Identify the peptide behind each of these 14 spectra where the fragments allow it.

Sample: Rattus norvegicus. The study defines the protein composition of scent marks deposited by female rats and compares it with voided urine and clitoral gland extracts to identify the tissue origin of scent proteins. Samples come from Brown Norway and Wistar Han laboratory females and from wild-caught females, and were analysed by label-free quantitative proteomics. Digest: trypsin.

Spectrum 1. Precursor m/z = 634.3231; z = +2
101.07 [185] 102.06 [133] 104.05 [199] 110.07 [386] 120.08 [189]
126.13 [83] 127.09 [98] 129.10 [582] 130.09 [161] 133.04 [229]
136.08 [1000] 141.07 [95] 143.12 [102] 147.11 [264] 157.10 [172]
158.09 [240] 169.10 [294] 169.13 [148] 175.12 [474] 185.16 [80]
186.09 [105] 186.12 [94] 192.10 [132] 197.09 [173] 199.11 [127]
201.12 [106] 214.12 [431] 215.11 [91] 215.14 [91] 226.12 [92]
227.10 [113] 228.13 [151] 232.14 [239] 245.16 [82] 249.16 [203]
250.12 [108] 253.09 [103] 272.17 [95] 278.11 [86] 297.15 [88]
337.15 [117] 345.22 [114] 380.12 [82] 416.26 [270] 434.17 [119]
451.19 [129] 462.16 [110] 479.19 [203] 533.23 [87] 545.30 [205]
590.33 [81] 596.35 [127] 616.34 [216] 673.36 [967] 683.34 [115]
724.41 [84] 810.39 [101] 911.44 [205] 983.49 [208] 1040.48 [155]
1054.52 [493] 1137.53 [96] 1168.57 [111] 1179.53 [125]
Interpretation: VNAD[-18.0106]NVGAEALGR
Probability: 85%
Not ruled out: none
Ions assigned: 102.06 imm. E, 158.09 y1-NH3, 175.12 y1, 186.12 a2, 197.09 b2-NH3, 214.12 b2, 215.11 y2-NH3, 228.13 int(VGA), 232.14 y2, 345.22 y3, 416.26 y4, 479.19 b5-NH3, 545.30 y5, 616.34 y6, 673.36 y7, 983.49 y10, 1054.52 y11, 1168.57 y12

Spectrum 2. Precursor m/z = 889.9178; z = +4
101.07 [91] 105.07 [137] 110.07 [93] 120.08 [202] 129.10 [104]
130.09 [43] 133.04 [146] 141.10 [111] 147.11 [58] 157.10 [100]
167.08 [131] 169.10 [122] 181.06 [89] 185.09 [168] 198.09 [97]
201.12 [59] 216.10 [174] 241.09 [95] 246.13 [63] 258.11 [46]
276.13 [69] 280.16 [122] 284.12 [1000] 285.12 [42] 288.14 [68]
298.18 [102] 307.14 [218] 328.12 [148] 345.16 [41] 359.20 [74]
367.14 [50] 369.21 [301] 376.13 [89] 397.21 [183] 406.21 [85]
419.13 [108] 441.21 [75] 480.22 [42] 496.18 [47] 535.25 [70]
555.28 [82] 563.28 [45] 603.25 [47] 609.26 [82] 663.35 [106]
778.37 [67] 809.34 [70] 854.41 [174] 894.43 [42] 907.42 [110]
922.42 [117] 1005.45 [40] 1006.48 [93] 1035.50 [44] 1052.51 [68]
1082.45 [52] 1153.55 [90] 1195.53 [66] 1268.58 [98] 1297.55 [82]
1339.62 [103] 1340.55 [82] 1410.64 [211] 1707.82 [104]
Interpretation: [+43.0058]-SQC[+57.0215]LAEIEHDNIPADLPSIAADFVEDKEVC[+57.0215]K
Probability: 30%
Not ruled out: none
Ions assigned: 101.07 imm. Q, 110.07 imm. H, 120.08 imm. F, 129.10 y1-H2O, 130.09 y1-NH3, 133.04 imm. C(cam), 147.11 y1, 241.09 b2-H2O, 258.11 int(AAD), 280.16 int(LPS-H2O), 284.12 int(PAD), 298.18 int(LPS), 307.14 y2, 345.16 int(C[+57.0215]LA), 367.14 int(HDN), 369.21 int(PSIA), 397.21 int(IPAD), 406.21 y3, 419.13 b3, 480.22 int(HDNI), 496.18 int(EHDN), 535.25 y4, 555.28 int(PSIAAD), 603.25 b5, 663.35 y5, 778.37 y6, 854.41 y15^2+, 907.42 y7, 1006.48 y8, 1052.51 y19^2+, 1153.55 y9, 1268.58 y10, 1339.62 y11, 1340.55 b11, 1410.64 y12, 1707.82 y15

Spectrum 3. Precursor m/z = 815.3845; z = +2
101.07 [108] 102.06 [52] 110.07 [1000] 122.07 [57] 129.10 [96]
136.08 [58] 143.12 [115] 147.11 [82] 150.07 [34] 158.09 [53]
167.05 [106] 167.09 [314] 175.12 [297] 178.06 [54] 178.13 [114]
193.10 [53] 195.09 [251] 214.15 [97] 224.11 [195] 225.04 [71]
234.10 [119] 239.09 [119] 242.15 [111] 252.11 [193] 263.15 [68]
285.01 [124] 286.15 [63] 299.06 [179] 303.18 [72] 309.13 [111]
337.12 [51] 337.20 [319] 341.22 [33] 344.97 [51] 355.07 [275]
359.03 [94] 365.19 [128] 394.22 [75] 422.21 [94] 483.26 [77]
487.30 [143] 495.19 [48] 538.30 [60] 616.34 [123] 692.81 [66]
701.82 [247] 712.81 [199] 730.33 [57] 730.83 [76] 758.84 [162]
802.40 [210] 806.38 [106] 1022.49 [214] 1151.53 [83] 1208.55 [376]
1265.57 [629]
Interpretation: IGGHGGEYGE[+57.0215]EALQR
Probability: 55%
Not ruled out: IGGHGGE[+57.0215]YGEEALQR [5%]
Ions assigned for the leading candidate: 101.07 imm. Q, 102.06 imm. E, 110.07 imm. H, 136.08 imm. Y, 143.12 a2, 158.09 y1-NH3, 167.09 int(GH-CO), 175.12 y1, 195.09 int(GH), 214.15 int(LQ-CO), 242.15 int(LQ), 252.11 int(GGH), 286.15 y2-NH3, 303.18 y2, 309.13 int(GGHG), 337.20 a4, 365.19 b4, 394.22 a5, 422.21 b5, 487.30 y4, 616.34 y5, 692.81 y12-H2O^2+, 701.82 y12^2+, 730.33 y13^2+, 730.83 y13^2+ 13C, 758.84 y14^2+, 802.40 y6, 806.38 p-H2O^2+, 1022.49 y8, 1151.53 y9, 1208.55 y10, 1265.57 y11

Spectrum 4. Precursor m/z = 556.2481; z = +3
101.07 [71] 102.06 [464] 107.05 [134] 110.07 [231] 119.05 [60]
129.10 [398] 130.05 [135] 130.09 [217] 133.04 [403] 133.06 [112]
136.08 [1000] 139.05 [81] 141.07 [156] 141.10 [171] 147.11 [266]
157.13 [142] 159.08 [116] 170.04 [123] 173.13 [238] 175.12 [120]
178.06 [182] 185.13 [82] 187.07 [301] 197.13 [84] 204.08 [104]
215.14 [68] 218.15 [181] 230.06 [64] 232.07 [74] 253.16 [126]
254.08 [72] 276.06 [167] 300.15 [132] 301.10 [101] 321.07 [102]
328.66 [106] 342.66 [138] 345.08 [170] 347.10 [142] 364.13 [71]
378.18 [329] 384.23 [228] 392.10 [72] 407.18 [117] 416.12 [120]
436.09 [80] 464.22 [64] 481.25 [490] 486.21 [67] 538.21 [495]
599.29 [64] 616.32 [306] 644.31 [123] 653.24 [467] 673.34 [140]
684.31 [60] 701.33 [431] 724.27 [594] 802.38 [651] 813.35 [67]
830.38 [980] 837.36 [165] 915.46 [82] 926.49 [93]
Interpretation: LRD[-18.0106]NYGELADC[+57.0215]C[+57.0215]AK
Probability: 85%
Not ruled out: none
Ions assigned: 102.06 imm. E, 129.10 y1-H2O, 130.09 y1-NH3, 133.04 imm. C(cam), 136.08 imm. Y, 147.11 y1, 157.13 int(LA-CO), 159.08 int(GE-CO), 185.13 int(LA), 187.07 int(GE), 204.08 int(C[+57.0215]A-CO), 218.15 y2, 232.07 int(C[+57.0215]A), 253.16 b2-NH3, 276.06 int(DC[+57.0215]), 321.07 int(C[+57.0215]C[+57.0215]), 342.66 b6-NH3^2+, 347.10 int(ADC[+57.0215]), 378.18 y3, 392.10 int(C[+57.0215]C[+57.0215]A), 407.18 b7-NH3^2+, 436.09 int(DC[+57.0215]C[+57.0215]), 464.22 b4-NH3, 481.25 b4, 538.21 y4, 616.32 a5, 644.31 b5, 653.24 y5, 673.34 a6, 684.31 b6-NH3, 701.33 b6, 724.27 y6, 802.38 a7, 813.35 b7-NH3, 830.38 b7, 837.36 y7

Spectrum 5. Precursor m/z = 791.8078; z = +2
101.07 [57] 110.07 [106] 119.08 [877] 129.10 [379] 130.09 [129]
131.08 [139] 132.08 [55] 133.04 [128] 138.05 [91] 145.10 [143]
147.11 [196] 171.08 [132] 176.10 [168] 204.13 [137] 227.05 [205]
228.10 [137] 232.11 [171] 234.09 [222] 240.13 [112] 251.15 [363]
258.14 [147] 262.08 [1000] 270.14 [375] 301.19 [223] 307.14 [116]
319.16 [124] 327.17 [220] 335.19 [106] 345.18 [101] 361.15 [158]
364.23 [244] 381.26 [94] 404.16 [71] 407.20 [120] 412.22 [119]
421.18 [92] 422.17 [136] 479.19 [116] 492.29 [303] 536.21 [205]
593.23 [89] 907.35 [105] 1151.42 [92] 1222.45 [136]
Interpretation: TC[+57.0215]VADENAENC[+57.0215]D[+57.0215]K
Probability: 50%
Not ruled out: TC[+57.0215]VADENAE[+57.0215]NC[+57.0215]DK [20%]
Ions assigned for the leading candidate: 129.10 y1-H2O, 130.09 y1-NH3, 133.04 imm. C(cam), 147.11 y1, 234.09 a2, 262.08 b2, 319.16 y2, 361.15 b3, 479.19 y3, 593.23 y4, 907.35 y7, 1151.42 y9, 1222.45 y10

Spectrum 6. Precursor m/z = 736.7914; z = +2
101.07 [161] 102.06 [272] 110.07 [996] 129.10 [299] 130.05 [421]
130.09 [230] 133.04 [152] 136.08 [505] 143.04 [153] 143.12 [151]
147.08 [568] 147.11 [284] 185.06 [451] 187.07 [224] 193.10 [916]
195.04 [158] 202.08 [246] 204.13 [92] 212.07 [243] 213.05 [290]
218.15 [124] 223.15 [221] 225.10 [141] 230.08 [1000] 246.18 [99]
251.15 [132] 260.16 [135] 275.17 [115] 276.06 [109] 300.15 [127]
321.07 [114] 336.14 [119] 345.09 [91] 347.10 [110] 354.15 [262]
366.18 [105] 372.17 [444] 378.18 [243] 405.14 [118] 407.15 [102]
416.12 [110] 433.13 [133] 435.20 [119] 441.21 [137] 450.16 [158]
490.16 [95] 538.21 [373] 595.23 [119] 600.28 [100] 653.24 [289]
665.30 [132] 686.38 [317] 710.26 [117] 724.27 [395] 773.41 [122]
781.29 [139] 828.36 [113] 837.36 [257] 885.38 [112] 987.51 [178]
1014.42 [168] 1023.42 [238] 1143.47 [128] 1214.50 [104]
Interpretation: DNYGE[+57.0215]LADC[+57.0215]C[+57.0215]AK
Probability: 30%
Not ruled out: none
Ions assigned: 129.10 y1-H2O, 130.09 y1-NH3, 133.04 imm. C(cam), 136.08 imm. Y, 147.11 y1, 202.08 a2, 212.07 b2-H2O, 213.05 b2-NH3, 218.15 y2, 230.08 b2, 300.15 int(LAD), 347.10 int(ADC[+57.0215]), 378.18 y3, 407.15 int(YGE[+57.0215]), 433.13 b4-NH3, 450.16 b4, 538.21 y4, 653.24 y5, 724.27 y6, 837.36 y7, 1023.42 y8

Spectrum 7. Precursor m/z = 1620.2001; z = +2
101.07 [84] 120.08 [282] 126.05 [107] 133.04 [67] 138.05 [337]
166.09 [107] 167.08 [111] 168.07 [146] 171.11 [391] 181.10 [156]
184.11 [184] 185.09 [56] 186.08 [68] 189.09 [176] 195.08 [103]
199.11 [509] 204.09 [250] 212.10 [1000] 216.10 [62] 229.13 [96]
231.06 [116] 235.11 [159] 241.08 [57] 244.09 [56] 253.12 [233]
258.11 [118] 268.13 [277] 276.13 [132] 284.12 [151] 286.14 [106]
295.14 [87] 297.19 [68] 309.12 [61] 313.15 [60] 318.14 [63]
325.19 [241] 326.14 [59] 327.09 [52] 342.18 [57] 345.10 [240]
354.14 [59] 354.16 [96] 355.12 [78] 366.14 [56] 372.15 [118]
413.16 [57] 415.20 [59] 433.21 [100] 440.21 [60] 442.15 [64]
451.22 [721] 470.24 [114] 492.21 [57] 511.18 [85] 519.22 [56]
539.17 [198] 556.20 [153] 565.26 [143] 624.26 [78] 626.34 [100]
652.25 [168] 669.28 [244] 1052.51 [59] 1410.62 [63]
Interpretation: DDNPNLPPFQRPEAEAMC[+57.0215]TSFQENPTSF
Probability: 90%
Not ruled out: none
Ions assigned: 101.07 imm. Q, 120.08 imm. F, 133.04 imm. C(cam), 166.09 y1, 231.06 b2, 235.11 y2-H2O, 253.12 y2, 268.13 int(PTS-H2O), 286.14 int(PTS), 295.14 int(NPT-H2O), 313.15 int(NPT), 325.19 int(PNL), 326.14 int(NPN), 327.09 b3-H2O, 342.18 int(PPF), 345.10 b3, 354.14 int(QEN-H2O), 354.16 y3, 372.15 int(QEN), 433.21 y4-H2O, 442.15 b4, 451.22 y4, 470.24 int(PPFQ), 492.21 int(SFQE), 519.22 int(FQEN), 539.17 b5-NH3, 556.20 b5, 565.26 y5, 626.34 int(PPFQR), 652.25 b6-NH3, 669.28 b6

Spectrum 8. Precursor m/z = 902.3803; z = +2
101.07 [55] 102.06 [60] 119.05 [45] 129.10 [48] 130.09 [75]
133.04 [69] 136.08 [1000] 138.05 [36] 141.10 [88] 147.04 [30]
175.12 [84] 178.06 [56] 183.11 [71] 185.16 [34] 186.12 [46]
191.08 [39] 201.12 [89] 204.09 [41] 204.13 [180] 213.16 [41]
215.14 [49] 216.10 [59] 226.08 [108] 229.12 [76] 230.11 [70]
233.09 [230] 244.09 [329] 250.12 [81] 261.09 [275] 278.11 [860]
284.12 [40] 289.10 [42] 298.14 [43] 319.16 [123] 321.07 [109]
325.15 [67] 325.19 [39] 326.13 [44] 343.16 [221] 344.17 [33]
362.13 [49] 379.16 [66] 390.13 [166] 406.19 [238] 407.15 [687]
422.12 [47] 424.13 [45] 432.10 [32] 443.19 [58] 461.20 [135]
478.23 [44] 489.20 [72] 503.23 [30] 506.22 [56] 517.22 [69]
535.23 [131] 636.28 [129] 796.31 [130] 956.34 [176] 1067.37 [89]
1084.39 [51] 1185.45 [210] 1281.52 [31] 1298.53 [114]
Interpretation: YNEVLTQC[+57.0215]C[+57.0215]TESD[+57.0215]K
Probability: 40%
Not ruled out: YNEVLTQC[+57.0215]C[+57.0215]TESDK[+57.0215] [35%]
Ions assigned for the leading candidate: 101.07 imm. Q, 102.06 imm. E, 129.10 y1-H2O, 130.09 y1-NH3, 133.04 imm. C(cam), 136.08 imm. Y, 185.16 int(VL-CO), 201.12 int(EV-CO), 213.16 int(VL), 215.14 int(LT), 216.10 int(NE-CO), 226.08 int(NE-H2O), 229.12 int(EV), 230.11 int(TQ), 244.09 int(NE), 250.12 a2, 261.09 b2-NH3, 278.11 b2, 289.10 int(QC[+57.0215]), 319.16 y2, 321.07 int(C[+57.0215]C[+57.0215]), 325.15 int(NEV-H2O), 343.16 int(NEV), 379.16 a3, 390.13 b3-NH3, 406.19 y3, 407.15 b3, 422.12 int(C[+57.0215]C[+57.0215]T), 478.23 a4, 489.20 b4-NH3, 503.23 int(LTQC[+57.0215]), 506.22 b4, 517.22 y4-H2O, 535.23 y4, 636.28 y5, 796.31 y6, 956.34 y7, 1067.37 y8-NH3, 1084.39 y8, 1185.45 y9, 1298.53 y10

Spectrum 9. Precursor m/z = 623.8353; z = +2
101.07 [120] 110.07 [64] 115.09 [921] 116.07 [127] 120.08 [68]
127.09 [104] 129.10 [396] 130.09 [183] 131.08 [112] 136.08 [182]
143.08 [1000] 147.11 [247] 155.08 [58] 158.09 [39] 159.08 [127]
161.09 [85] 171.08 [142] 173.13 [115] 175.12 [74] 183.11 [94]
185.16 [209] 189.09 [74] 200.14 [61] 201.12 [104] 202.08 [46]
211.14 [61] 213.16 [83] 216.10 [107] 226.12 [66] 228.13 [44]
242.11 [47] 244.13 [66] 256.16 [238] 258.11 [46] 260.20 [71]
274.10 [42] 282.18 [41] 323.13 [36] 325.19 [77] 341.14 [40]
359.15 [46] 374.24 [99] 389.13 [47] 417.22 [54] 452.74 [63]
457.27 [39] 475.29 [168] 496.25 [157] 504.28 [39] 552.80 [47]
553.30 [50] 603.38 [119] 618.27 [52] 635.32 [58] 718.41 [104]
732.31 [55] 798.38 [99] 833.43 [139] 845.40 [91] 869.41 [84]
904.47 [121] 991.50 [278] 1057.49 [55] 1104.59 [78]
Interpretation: [+43.0058]-VLSADDKTNIK
Probability: 90%
Not ruled out: none
Ions assigned: 115.09 a1, 129.10 y1-H2O, 130.09 y1-NH3, 131.08 int(SA-CO), 143.08 b1, 147.11 y1, 159.08 int(SA), 173.13 int(LS-CO), 183.11 int(LS-H2O), 200.14 int(NI-CO), 201.12 int(LS), 216.10 int(TN), 228.13 int(NI), 244.13 int(DK), 256.16 b2, 260.20 y2, 274.10 int(SAD), 325.19 b3-H2O, 359.15 int(DDK), 374.24 y3, 389.13 int(SADD), 417.22 y7^2+, 452.74 y8^2+, 457.27 y4-H2O, 475.29 y4, 496.25 y9^2+, 552.80 y10^2+, 553.30 y10^2+ 13C, 603.38 y5, 718.41 y6, 833.43 y7, 904.47 y8, 991.50 y9, 1104.59 y10

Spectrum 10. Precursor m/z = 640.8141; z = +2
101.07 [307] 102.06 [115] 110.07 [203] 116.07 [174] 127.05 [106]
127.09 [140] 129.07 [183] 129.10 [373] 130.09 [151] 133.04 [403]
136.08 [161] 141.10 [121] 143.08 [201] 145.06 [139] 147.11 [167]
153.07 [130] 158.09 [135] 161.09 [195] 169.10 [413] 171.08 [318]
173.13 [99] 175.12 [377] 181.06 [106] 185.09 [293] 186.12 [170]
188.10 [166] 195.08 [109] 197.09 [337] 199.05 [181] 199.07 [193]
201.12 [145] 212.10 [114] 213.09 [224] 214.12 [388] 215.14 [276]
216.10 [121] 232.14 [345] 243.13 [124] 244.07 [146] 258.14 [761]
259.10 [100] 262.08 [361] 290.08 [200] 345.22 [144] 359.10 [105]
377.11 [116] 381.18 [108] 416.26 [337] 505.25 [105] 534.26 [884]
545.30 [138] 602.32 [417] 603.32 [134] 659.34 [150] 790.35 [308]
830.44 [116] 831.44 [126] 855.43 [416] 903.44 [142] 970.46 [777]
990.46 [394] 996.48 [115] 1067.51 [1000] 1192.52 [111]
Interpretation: VNPDD[-18.0106]VGGEALGR
Probability: 85%
Not ruled out: none
Ions assigned: 102.06 imm. E, 158.09 y1-NH3, 175.12 y1, 186.12 a2, 197.09 b2-NH3, 214.12 b2, 232.14 y2, 345.22 y3, 416.26 y4, 534.26 y11^2+, 545.30 y5, 602.32 y6, 659.34 y7, 855.43 y9, 970.46 y10, 1067.51 y11

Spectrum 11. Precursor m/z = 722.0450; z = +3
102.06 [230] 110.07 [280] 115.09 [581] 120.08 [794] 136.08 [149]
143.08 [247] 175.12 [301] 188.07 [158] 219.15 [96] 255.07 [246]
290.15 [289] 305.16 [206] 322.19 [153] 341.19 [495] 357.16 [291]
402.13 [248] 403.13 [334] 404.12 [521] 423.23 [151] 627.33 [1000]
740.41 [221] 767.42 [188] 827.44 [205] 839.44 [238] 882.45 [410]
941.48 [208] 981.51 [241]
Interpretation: [+43.0058]-VFVQHIDVLENSLGFTFR
Probability: 85%
Not ruled out: none
Ions assigned: 102.06 imm. E, 110.07 imm. H, 115.09 a1, 120.08 imm. F, 143.08 b1, 175.12 y1, 290.15 b2, 305.16 y2-NH3, 322.19 y2, 423.23 y3, 627.33 y5, 740.41 y6, 767.42 b6, 827.44 y7, 882.45 b7, 941.48 y8, 981.51 b8

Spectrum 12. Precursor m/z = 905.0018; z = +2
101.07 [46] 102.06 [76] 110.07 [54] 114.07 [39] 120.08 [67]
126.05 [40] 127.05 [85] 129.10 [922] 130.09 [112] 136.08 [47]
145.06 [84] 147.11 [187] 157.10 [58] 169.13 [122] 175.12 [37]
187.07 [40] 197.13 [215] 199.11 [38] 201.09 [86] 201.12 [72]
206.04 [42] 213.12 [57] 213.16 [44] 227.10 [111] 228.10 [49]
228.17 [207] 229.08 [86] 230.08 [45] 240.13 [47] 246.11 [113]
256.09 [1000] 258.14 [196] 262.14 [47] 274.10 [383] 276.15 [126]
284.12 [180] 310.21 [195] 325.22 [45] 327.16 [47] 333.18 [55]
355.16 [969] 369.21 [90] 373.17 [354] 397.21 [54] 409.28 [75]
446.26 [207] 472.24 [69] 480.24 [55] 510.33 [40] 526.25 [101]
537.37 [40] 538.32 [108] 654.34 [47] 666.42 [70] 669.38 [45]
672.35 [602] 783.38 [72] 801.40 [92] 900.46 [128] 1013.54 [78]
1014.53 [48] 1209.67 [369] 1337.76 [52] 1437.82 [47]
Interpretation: [+57.0215]-DTVVKPVIVEPEGIEK
Probability: 70%
Not ruled out: none
Ions assigned: 102.06 imm. E, 129.10 y1-H2O, 130.09 y1-NH3, 145.06 a1, 147.11 y1, 169.13 int(PV-CO), 187.07 int(EG), 197.13 int(PV), 199.11 int(EP-CO), 201.12 int(TV), 213.16 int(VI), 227.10 int(EP), 228.17 int(VK), 246.11 a2, 256.09 b2-H2O, 258.14 y2-H2O, 274.10 b2, 276.15 y2, 284.12 int(PEG), 310.21 int(PVI), 325.22 int(VKP), 355.16 b3-H2O, 373.17 b3, 397.21 int(PEGI), 409.28 int(PVIV), 446.26 y4, 472.24 b4, 526.25 int(PEGIE), 538.32 int(PVIVE), 654.34 y6-H2O, 669.38 y12^2+, 672.35 y6, 783.38 y7-H2O, 801.40 y7, 900.46 y8, 1013.54 y9, 1209.67 y11, 1337.76 y12

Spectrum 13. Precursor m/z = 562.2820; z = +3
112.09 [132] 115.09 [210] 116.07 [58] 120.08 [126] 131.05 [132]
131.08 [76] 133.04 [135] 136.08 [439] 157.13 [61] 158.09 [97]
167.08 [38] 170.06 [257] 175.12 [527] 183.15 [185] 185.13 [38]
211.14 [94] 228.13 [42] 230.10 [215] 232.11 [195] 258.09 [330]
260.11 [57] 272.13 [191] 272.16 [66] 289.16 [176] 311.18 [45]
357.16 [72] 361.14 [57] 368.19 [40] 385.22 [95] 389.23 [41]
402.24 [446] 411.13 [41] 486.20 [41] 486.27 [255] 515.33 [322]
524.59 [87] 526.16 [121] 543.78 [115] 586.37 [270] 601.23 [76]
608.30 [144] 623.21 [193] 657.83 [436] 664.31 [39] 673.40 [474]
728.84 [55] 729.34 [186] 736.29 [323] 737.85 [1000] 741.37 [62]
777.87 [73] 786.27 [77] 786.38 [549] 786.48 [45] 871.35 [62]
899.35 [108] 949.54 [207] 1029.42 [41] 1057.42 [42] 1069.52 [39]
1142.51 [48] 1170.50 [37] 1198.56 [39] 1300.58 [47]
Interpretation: LPC[+57.0215]VEDYLSAILNR, carrying a sodium ion in place of a proton (+21.982 Da) at an undetermined site
Probability: 90%
Not ruled out: none
Ions assigned: 112.09 imm. R-NH3, 133.04 imm. C(cam), 136.08 imm. Y, 157.13 int(AI-CO), 158.09 y1-NH3, 175.12 y1, 183.15 a2, 185.13 int(AI), 211.14 b2, 228.13 int(LN), 230.10 int(PC[+57.0215]-CO), 232.11 int(C[+57.0215]V-CO), 258.09 int(PC[+57.0215]), 260.11 int(C[+57.0215]V), 272.13 y2-NH3, 272.16 int(LSA), 289.16 y2, 357.16 int(PC[+57.0215]V), 385.22 y3-NH3, 402.24 y3, 486.20 int(PC[+57.0215]VE), 515.33 y4, 524.59 y13^3+, 526.16 int(C[+57.0215]VED[+21.9819]), 543.78 y9^2+, 586.37 y5, 608.30 y10^2+, 623.21 int(PC[+57.0215]VED[+21.9819]), 657.83 y11^2+, 673.40 y6, 728.84 y12-H2O^2+, 729.34 y12-NH3^2+, 736.29 b6, 737.85 y12^2+, 777.87 y13-NH3^2+, 786.27 int(PC[+57.0215]VED[+21.9819]Y), 786.38 y13^2+, 786.48 y7, 899.35 b7, 949.54 y8, 1069.52 y9-NH3, 1142.51 a10, 1170.50 b10, 1198.56 y10-NH3

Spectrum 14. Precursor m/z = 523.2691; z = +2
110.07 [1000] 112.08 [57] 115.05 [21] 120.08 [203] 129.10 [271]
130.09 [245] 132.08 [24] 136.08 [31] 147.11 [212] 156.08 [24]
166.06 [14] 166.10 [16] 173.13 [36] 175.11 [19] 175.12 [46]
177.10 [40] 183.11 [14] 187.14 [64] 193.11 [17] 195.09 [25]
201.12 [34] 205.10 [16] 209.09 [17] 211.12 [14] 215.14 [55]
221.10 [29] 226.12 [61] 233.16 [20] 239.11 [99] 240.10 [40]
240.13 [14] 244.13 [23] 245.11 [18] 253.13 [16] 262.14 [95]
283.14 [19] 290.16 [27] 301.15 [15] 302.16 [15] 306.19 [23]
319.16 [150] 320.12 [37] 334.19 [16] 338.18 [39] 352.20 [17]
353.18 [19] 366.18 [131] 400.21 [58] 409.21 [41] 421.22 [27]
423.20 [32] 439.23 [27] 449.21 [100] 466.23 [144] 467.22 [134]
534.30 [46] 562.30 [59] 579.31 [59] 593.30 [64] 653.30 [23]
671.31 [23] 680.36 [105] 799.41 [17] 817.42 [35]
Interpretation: [+27.9949]-SIHTLFGDK
Probability: 45%
Not ruled out: [+27.9949]-SLHTLFGDK [45%]
Ions assigned for the leading candidate: 110.07 imm. H, 120.08 imm. F, 129.10 y1-H2O, 130.09 y1-NH3, 147.11 y1, 177.10 int(FG-CO), 187.14 int(TL-CO), 201.12 a2, 205.10 int(FG), 211.12 int(HT-CO), 215.14 int(TL), 221.10 int(HT-H2O), 239.11 int(HT), 244.13 y2-H2O, 245.11 y2-NH3, 262.14 y2, 290.16 y5^2+, 301.15 y3-H2O, 319.16 y3, 320.12 int(FGD), 334.19 int(IHT-H2O), 338.18 a3, 352.20 int(IHT), 366.18 b3, 400.21 y7-H2O^2+, 409.21 y7^2+, 439.23 a4, 449.21 b4-H2O, 466.23 y4, 467.22 b4, 562.30 b5-H2O, 579.31 y5, 680.36 y6, 799.41 y7-H2O, 817.42 y7